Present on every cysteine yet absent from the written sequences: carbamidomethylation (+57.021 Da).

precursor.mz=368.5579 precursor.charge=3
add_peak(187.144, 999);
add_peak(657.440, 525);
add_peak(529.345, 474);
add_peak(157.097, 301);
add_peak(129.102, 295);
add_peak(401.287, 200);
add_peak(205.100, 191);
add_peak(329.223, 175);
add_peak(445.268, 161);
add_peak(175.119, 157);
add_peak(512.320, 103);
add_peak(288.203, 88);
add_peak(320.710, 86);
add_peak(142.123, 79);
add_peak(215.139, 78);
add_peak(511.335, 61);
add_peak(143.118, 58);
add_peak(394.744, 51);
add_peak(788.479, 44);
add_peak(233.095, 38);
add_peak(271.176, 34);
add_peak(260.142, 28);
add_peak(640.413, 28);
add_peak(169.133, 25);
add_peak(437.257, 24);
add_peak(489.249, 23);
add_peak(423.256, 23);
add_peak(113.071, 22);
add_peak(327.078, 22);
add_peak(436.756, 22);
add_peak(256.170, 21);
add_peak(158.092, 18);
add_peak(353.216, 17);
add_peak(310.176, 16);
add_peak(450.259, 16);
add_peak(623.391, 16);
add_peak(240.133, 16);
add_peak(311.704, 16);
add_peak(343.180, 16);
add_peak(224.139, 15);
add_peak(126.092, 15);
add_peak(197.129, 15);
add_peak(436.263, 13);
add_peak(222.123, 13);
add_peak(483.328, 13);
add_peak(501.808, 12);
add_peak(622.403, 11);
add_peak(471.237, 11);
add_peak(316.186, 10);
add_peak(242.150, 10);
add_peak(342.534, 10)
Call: TITMKQLLR, 99%
Modifications: none; Chemical formula: C48H90N14O13S; Precursor error: -1.2 ppm; Matched intensity: 78%; Bond coverage: 8 of 8; Protein: Branched-chain-amino-acid aminotransferase, mitochondrial (BCAT2, O15382); Residues: 317-325; Organism: Homo sapiens; Stretches of unproven order: none
Marked peaks:
158.092 y1-NH3
175.119 y1
187.144 a2
197.129 b2-H2O
205.100 internal TM-CO
215.139 b2
233.095 internal TM
242.150 internal QL
260.142 internal MK
271.176 y2-NH3
288.203 y2
316.186 b3
320.710 y5-NH3²⁺
329.223 y5²⁺
394.744 y6²⁺
401.287 y3
436.263 y7-H2O²⁺
436.756 y7-NH3²⁺
445.268 y7²⁺
483.328 internal KQLL
489.249 internal TMKQ
501.808 y8²⁺
511.335 y4-H2O
512.320 y4-NH3
529.345 y4
640.413 y5-NH3
657.440 y5
788.479 y6

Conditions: Sampled organism(s): Homo sapiens. Proteins were proteolysed with trypsin. The peptide ions were fragmented by HCD.